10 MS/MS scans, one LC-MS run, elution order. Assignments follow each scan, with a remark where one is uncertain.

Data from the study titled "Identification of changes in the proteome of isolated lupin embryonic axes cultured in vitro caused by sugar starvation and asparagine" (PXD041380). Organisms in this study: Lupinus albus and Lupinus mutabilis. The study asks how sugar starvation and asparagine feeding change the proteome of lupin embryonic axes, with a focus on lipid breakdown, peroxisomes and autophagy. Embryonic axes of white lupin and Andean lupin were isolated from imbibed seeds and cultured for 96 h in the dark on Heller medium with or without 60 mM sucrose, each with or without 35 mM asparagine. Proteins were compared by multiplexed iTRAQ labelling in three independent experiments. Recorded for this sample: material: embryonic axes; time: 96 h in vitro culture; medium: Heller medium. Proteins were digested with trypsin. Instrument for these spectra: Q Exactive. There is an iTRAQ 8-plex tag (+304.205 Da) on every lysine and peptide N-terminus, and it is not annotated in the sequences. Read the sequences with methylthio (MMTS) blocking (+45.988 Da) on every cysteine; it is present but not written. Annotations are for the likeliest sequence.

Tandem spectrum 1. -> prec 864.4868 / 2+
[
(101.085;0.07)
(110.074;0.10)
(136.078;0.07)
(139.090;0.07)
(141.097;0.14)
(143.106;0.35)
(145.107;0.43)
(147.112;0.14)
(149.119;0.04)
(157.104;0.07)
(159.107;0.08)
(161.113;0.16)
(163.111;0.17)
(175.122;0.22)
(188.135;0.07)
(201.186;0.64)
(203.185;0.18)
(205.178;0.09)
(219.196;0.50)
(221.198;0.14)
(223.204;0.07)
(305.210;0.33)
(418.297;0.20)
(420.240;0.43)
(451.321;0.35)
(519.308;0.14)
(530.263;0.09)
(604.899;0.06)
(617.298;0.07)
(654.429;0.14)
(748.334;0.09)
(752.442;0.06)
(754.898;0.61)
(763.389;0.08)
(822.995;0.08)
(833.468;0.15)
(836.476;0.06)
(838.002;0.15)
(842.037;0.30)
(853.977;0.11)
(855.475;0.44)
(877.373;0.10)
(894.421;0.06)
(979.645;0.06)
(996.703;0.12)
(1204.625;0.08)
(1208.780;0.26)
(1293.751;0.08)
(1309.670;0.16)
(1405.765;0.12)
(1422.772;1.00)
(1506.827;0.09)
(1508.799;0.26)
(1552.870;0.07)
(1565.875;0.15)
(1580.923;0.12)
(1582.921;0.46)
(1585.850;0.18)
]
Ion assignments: 175.122 (y1) | 530.263 (y4) | 617.298 (y5) | 748.334 (y6) | 877.373 (y7) | 1309.670 (y8) | 418.297 (b1) | 979.645 (b3) | 1552.870 (b8) | 855.475 (precursor-NH3 2+)
Top hit: LKEMSPEER picked at isotope +1
Match probability: 0.90
Other contenders: none close
Modifications: only the fixed ones; Calculated monoisotopic mass: 1725.9545 Da; Share of listed intensity explained: 13%; Bonds covered: 6 of 8

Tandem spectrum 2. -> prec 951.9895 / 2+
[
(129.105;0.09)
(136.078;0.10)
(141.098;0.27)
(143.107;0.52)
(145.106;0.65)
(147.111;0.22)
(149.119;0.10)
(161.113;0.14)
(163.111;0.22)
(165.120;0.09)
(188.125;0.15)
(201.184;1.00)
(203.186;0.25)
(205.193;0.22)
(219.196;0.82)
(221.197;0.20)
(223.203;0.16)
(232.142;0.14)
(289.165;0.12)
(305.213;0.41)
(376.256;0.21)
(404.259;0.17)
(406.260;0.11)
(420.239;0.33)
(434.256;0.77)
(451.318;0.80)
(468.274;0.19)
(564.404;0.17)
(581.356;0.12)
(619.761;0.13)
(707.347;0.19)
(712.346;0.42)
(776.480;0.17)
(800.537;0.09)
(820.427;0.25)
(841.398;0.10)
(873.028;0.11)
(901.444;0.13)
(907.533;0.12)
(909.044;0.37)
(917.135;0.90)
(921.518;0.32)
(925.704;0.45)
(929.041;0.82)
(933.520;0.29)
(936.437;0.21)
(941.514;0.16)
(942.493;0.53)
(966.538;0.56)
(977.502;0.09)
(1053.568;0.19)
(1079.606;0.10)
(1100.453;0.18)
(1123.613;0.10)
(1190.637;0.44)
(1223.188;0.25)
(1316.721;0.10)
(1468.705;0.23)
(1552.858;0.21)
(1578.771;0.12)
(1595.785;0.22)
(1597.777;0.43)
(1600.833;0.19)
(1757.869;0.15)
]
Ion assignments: 232.142 (y2) | 966.538 (y9) | 1053.568 (y10) | 1190.637 (y11) | 434.256 (b1) | 712.346 (b3) | 936.437 (b5) | 406.260 (a1) | 136.078 (imm Y) | 305.213 (intact tag)
Top hit: EYDHSPPANLLEGR picked at isotope +1
Match probability: 0.80
Other contenders: none close

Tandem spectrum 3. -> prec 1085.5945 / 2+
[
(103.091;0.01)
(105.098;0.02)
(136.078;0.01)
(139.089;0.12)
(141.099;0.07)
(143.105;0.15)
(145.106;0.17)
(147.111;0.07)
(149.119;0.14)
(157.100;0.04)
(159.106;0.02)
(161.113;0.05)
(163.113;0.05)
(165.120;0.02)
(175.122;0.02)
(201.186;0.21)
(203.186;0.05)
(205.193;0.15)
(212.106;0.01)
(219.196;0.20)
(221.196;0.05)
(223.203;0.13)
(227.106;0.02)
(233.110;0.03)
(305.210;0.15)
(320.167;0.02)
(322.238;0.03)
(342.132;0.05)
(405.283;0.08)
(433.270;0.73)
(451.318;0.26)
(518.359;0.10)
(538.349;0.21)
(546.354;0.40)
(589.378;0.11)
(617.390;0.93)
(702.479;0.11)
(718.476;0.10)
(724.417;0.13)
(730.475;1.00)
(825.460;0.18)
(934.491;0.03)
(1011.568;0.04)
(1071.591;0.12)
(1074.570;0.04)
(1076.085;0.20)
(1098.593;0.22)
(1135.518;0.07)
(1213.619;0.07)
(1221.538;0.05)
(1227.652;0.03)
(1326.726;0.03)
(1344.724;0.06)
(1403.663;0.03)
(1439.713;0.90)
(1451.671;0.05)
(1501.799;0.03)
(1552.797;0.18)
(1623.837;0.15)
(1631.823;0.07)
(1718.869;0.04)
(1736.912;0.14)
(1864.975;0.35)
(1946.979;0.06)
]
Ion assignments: 451.318 (y1) | 538.349 (y2) | 724.417 (y4) | 825.460 (y5) | 1011.568 (y7) | 1098.593 (y8) | 1213.619 (y9) | 1439.713 (y11) | 1552.797 (y12) | 1623.837 (y13) | 1736.912 (y14) | 433.270 (b1) | 546.354 (b2) | 617.390 (b3) | 730.475 (b4) | 1071.591 (b7) | 1344.724 (b10) | 1718.869 (b14) | 1227.652 (b9-H2O) | 1326.726 (b10-H2O) | 518.359 (a2) | 702.479 (a4) | 1076.085 (precursor-H2O 2+) | 342.132 (int. PED) | 305.210 (intact tag)
Top hit: QLALPEDSSVTGESK picked at isotope +1
Match probability: 0.99
Other contenders: none close
Modifications: only the fixed ones; Calculated monoisotopic mass: 2168.1786 Da; Share of listed intensity explained: 69%; Bonds covered: 11 of 14; From protein: Acyl carrier protein (LLUT_LOCUS8300, A0AAV1WD05)

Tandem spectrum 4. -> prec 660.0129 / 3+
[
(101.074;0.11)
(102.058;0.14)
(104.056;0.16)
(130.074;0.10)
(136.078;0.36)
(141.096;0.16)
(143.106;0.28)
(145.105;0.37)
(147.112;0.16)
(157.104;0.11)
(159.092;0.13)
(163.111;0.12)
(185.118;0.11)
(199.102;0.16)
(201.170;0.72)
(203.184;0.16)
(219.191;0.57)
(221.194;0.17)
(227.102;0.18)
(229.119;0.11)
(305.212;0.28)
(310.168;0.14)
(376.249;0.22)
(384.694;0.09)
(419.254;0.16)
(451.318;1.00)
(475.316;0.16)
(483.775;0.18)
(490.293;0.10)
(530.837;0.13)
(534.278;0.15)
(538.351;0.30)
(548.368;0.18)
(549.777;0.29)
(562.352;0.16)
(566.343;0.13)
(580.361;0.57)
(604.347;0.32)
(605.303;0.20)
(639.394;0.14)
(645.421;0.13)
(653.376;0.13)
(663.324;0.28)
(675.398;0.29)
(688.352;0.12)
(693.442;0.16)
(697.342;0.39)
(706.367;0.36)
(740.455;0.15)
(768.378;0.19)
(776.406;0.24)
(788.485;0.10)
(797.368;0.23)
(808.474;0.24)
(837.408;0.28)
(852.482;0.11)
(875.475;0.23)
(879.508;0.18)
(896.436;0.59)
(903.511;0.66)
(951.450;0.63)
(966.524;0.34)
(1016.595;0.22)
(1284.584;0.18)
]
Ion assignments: 451.318 (y1) | 580.361 (y2) | 693.442 (y3) | 808.474 (y4) | 879.508 (y5) | 419.254 (b1) | 490.293 (b2) | 706.367 (b4) | 837.408 (b5) | 951.450 (b6) | 1284.584 (b9) | 562.352 (y2-H2O) | 688.352 (b4-H2O) | 305.212 (intact tag)
Top hit: NADTMNFADIEK picked at isotope +1
Match probability: 0.99
Other contenders: none close
Modifications: only the fixed ones; Calculated monoisotopic mass: 1976.0135 Da; Share of listed intensity explained: 28%; Bonds covered: 10 of 11

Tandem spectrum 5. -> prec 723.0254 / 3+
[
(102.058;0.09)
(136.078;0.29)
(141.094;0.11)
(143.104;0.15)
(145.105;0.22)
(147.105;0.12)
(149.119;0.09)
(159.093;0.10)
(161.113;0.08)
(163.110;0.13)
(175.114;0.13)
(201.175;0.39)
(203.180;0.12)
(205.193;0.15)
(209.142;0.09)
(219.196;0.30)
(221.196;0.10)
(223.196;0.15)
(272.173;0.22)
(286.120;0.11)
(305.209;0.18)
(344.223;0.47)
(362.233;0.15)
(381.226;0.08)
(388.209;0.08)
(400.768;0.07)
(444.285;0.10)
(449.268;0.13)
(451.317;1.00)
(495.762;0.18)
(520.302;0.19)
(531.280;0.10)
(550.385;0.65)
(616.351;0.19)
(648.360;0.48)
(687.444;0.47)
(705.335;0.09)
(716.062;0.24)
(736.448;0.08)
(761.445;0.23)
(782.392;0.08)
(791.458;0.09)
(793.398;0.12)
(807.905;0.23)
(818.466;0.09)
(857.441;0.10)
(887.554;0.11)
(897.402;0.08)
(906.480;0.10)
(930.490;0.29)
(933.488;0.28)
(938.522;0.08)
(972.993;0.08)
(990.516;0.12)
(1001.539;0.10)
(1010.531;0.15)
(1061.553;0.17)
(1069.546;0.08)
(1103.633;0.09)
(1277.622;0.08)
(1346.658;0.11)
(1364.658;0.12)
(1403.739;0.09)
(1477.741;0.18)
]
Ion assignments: no ion series assigned
Top hit: unknown

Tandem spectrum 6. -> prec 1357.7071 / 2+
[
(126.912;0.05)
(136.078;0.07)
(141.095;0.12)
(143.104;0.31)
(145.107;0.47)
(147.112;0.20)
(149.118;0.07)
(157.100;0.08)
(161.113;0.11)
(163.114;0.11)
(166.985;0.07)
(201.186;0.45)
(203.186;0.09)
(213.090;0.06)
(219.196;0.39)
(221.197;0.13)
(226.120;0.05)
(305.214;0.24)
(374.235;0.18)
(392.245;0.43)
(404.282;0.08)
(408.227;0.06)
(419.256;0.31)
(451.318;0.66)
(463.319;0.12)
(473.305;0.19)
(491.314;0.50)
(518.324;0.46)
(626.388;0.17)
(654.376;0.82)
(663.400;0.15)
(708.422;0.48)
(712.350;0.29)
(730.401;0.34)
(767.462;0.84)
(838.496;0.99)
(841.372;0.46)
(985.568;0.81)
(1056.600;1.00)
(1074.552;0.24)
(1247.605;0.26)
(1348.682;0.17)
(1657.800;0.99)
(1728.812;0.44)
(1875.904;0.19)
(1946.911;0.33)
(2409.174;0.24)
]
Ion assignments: 451.318 (y1) | 708.422 (y4) | 1074.552 (y8) | 1657.800 (y13) | 1875.904 (y15) | 392.245 (b1) | 491.314 (b2) | 654.376 (b3) | 767.462 (b4) | 838.496 (b5) | 985.568 (b6) | 1056.600 (b7) | 473.305 (b2-H2O) | 463.319 (a2) | 626.388 (a3) | 1348.682 (precursor-NH3 2+) | 136.078 (imm Y) | 305.214 (intact tag)
Top hit: SVYLAFAPDEEIGGHDGAEK picked at isotope +1
Match probability: 0.99
Other contenders: none close
Modifications: only the fixed ones; Calculated monoisotopic mass: 2712.3856 Da; Share of listed intensity explained: 58%; Bonds covered: 10 of 19

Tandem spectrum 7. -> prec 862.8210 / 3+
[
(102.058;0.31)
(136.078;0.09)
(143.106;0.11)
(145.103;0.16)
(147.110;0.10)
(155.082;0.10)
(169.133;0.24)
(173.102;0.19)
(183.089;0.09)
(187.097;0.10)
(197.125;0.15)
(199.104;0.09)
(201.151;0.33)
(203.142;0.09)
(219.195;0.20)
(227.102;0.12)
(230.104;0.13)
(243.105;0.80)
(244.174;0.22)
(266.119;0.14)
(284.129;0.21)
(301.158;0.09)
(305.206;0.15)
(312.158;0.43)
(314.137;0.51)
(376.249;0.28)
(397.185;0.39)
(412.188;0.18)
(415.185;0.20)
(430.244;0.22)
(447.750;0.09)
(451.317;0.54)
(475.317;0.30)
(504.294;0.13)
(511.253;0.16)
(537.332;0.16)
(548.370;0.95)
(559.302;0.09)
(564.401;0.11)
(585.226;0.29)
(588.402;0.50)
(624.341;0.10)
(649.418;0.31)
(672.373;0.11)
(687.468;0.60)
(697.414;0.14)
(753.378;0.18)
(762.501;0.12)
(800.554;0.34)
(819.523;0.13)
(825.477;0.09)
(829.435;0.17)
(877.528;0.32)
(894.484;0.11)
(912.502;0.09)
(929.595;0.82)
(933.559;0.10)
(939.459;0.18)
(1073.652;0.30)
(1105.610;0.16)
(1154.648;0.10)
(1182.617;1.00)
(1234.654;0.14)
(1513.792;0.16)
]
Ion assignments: 451.317 (y1) | 548.370 (y2) | 649.418 (y3) | 762.501 (y4) | 877.528 (y5) | 1073.652 (y7) | 537.332 (y7 2+) | 829.435 (y13 2+) | 376.249 (b1) | 475.317 (b2) | 588.402 (b3) | 687.468 (b4) | 800.554 (b5) | 929.595 (b6) | 1513.792 (b12) | 312.158 (int. PVD)
Top hit: AVLVLEPEN[Deamidated]GGEPVDITPK
Match probability: 0.90
Other contenders: none close
Modifications: deamidation on N9; Calculated monoisotopic mass: 2585.4414 Da; Share of listed intensity explained: 41%; Bonds covered: 12 of 18; From protein: Putative bleomycin hydrolase transcription factor WD40-like family (Lalb_Chr18g0049301, A0A6A4NXD2)

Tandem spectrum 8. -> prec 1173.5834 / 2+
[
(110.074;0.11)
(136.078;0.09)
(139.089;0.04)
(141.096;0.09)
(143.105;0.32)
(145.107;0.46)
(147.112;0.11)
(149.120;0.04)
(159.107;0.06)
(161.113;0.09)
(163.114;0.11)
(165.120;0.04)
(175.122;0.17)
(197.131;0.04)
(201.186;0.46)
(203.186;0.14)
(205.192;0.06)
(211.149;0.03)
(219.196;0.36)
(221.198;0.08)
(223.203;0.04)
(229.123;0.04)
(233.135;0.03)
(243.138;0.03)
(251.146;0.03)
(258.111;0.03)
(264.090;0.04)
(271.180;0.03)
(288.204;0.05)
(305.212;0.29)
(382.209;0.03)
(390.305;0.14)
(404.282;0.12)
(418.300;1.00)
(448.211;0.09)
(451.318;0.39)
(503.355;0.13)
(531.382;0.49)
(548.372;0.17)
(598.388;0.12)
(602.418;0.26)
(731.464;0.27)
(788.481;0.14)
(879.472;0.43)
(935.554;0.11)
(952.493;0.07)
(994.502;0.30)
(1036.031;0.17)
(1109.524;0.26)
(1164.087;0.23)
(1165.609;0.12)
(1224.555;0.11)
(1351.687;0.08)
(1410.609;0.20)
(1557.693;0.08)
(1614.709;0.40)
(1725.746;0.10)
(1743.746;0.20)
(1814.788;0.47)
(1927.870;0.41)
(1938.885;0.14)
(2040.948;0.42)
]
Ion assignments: 175.122 (y1) | 288.204 (y2) | 879.472 (y8) | 994.502 (y9) | 1109.524 (y10) | 1224.555 (y11) | 1410.609 (y13) | 1557.693 (y14) | 1614.709 (y15) | 1743.746 (y16) | 1814.788 (y17) | 1927.870 (y18) | 418.300 (b1) | 531.382 (b2) | 602.418 (b3) | 731.464 (b4) | 788.481 (b5) | 935.554 (b6) | 1351.687 (b10) | 271.180 (y2-NH3) | 1725.746 (y16-H2O) | 2040.948 (b17-NH3) | 390.305 (a1) | 1164.087 (precursor-H2O 2+) | 258.111 (int. AEG) | 136.078 (imm Y) | 305.212 (intact tag)
Top hit: LIAEGFGEDDDAAAYSQLR picked at isotope +1
Match probability: 0.99
Other contenders: none close
Modifications: only the fixed ones; Calculated monoisotopic mass: 2344.1490 Da; Share of listed intensity explained: 61%; Bonds covered: 12 of 18

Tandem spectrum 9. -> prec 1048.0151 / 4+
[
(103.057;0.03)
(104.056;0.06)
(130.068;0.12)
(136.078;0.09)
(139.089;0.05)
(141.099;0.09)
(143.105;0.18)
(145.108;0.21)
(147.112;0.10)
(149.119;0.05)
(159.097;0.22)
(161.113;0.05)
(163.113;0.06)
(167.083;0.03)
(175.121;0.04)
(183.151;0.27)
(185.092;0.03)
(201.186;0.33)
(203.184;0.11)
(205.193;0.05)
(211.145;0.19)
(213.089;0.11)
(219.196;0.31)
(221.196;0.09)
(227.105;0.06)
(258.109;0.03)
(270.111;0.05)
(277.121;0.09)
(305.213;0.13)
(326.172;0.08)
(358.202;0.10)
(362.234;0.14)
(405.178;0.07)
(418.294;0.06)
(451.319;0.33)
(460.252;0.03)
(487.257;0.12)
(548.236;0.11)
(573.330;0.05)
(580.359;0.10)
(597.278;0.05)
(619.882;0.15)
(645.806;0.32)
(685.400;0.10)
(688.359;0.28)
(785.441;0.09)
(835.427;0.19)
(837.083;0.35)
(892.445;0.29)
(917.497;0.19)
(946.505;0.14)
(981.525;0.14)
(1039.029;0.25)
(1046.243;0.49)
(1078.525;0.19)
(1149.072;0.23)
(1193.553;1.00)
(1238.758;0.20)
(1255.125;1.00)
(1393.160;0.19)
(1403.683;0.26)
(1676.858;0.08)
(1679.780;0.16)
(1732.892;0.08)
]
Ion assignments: 451.319 (y1) | 580.359 (y2) | 1238.758 (y5) | 619.882 (y5 2+) | 685.400 (y6 2+) | 785.441 (y8 2+) | 917.497 (y10 2+) | 981.525 (y11 2+) | 1039.029 (y12 2+) | 1149.072 (y14 2+) | 1255.125 (y16 2+) | 837.083 (y16 3+) | 362.234 (b1) | 573.330 (b3) | 688.359 (b4) | 835.427 (b5) | 892.445 (b6) | 1078.525 (b7) | 1193.553 (b8) | 1403.683 (b10) | 1679.780 (b12) | 211.145 (int. PI) | 227.105 (int. Q[Deamidated]P) | 277.121 (int. FQ[Deamidated]) | 326.172 (int. DPI) | 487.257 (int. PIFQ[Deamidated]) | 136.078 (imm Y) | 305.213 (intact tag)
Top hit: GPNDFGWDPIFQ[Deamidated]PDGYDQTYAEMPKEEK picked at isotope +1
Match probability: 0.90
Other contenders: none close
Modifications: deamidation on Q12; Calculated monoisotopic mass: 4187.0238 Da; Share of listed intensity explained: 60%; Bonds covered: 18 of 27; From protein: Inosine triphosphate pyrophosphatase (LLUT_LOCUS29580, A0AAV1Y3F1)

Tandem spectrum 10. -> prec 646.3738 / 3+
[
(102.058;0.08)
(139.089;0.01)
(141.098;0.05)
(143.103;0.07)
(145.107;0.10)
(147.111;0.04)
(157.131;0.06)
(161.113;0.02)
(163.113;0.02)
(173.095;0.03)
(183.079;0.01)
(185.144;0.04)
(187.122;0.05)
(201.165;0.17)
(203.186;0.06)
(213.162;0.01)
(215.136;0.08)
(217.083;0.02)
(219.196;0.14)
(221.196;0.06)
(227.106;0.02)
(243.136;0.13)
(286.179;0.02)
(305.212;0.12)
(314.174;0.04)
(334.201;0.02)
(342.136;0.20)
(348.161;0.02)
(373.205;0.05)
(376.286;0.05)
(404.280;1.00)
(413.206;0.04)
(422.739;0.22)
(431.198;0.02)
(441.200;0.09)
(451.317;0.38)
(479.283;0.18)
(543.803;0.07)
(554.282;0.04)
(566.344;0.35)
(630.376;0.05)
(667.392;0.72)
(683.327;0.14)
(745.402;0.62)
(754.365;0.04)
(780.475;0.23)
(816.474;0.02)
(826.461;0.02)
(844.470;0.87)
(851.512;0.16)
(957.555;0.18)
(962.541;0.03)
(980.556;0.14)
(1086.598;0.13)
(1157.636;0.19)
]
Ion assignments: 451.317 (y1) | 566.344 (y2) | 667.392 (y3) | 334.201 (y3 2+) | 780.475 (y4) | 851.512 (y5) | 980.556 (y6) | 404.280 (b1) | 844.470 (b5) | 957.555 (b6) | 1086.598 (b7) | 1157.636 (b8) | 962.541 (y6-H2O) | 826.461 (b5-H2O) | 376.286 (a1) | 816.474 (a5) | 217.083 (int. TN[Deamidated]) | 441.200 (int. PDDL) | 554.282 (int. PDDLI) | 683.327 (int. PDDLIE) | 305.212 (intact tag)
Top hit: VPDDLIEAITN[Deamidated]K
Match probability: 0.99
Other contenders: none close
Modifications: deamidation on N11; Calculated monoisotopic mass: 1936.0978 Da; Share of listed intensity explained: 63%; Bonds covered: 8 of 11; From protein: Cupin type-1 domain-containing protein (LLUT_LOCUS32912, A0AAV1YCV5)